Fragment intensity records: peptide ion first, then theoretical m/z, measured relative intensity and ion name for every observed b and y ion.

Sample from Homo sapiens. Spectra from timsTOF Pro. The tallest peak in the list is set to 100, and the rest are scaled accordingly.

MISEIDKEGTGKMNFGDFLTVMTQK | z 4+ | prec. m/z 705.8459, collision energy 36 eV
245.132 = 49 b2
275.171 = 66 y2
376.219 = 25 y3
507.260 = 11 y4
574.291 = 34 b5
581.276 = 10 b11 2+
606.328 = 34 y5
707.376 = 100 y6
820.460 = 25 y7
927.424 = 31 b17 2+
967.528 = 13 y8
1082.555 = 48 y9
1139.577 = 17 y10
1289.641 = 20 b12

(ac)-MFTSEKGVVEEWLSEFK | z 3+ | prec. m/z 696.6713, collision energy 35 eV
294.181 = 53 y2
405.213 = 60 y6 2+
422.174 = 89 b3
423.224 = 50 y3
510.256 = 84 y4
623.340 = 25 y5
638.249 = 52 b5
725.882 = 73 y12 2+
790.404 = 67 y13 2+
809.419 = 74 y6
823.365 = 34 b7
833.920 = 66 y14 2+
884.444 = 99 y15 2+
922.434 = 32 b8
938.462 = 19 y7
957.978 = 100 y16 2+
1021.502 = 78 b9
1067.504 = 64 y8
1322.663 = 53 y11

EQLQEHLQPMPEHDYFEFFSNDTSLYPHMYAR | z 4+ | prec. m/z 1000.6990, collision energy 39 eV
339.163 = 44 y5 2+
387.689 = 100 y6 2+
469.221 = 65 y7 2+
552.278 = 69 b9 2+
619.803 = 87 y10 2+
677.316 = 7 y11 2+
734.338 = 54 y12 2+
765.353 = 46 b6
774.372 = 53 y6
878.437 = 37 b7
937.435 = 24 y7
938.420 = 27 b15 2+
1006.495 = 27 b8
1050.519 = 45 y8
1103.548 = 35 b9
1137.551 = 17 y9
1202.023 = 60 y19 2+
1223.544 = 54 b19 2+

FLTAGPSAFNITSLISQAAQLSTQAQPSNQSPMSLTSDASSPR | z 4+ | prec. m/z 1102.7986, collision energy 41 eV
272.172 = 68 y2
359.204 = 81 y3
446.236 = 48 y4
517.273 = 29 y5
624.798 = 66 y12 2+
674.351 = 50 b7
719.332 = 31 y7
820.380 = 31 y8
881.407 = 67 y17 2+
892.456 = 32 b9
933.464 = 31 y9
980.955 = 43 y19 2+
1020.496 = 39 y10
1044.984 = 54 y20 2+
1195.566 = 6 y23 2+
1248.589 = 30 y12
1259.596 = 100 y24 2+